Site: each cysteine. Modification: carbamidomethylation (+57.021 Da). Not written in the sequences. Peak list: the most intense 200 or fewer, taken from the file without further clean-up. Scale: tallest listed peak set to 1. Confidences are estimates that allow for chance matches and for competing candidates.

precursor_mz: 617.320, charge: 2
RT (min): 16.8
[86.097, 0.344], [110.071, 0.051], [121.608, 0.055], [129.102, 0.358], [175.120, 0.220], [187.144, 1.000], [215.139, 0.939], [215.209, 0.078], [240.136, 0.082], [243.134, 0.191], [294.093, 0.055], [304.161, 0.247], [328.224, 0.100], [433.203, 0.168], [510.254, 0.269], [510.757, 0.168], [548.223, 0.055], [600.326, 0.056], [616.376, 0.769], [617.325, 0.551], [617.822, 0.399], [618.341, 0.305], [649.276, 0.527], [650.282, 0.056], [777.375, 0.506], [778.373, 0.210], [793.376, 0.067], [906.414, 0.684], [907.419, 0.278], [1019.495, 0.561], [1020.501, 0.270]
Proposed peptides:
- TLIEKTN[Deamidated]EER - high, 99%
Modified residues: deamidation on N7; Elemental formula: C51H88N14O21; Calculated monoisotopic mass: 1232.6248 Da; Intensity explained: 71%; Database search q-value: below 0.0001; Protein: Clusterin (CLU, P10909); Species: Homo sapiens; Precursor neutral mass: 1232.625 Da; Residues the ladder does not order: T1-L2
Annotated peaks: 187.144 a(2) | 215.139 b(2) | 906.414 y(7) | 1019.495 y(8) | 649.276 y(5) | 777.375 y(6) | 86.097 imm L/I | 907.419 y(7) M+1 | 1020.501 y(8) M+1 | 510.254 y(8)++ | 304.161 y(2) | 175.120 y(1) | 778.373 y(6) M+1 | 243.134 IE internal | 433.203 y(3) | 510.757 y(8)++ M+1 | 328.224 b(3) | 650.282 y(5) M+1 | 548.223 y(4)

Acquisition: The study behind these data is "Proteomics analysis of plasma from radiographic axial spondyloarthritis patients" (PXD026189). The biological source of the sample is Homo sapiens. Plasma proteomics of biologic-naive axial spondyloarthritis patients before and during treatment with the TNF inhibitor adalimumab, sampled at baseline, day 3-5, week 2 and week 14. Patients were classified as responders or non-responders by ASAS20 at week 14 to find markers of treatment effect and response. The sample: material: depleted plasma; treatment: adalimumab; clinical group: axial spondyloarthritis, non-responder. The peptides result from digestion with trypsin. Mass spectrometer used: Q Exactive HF.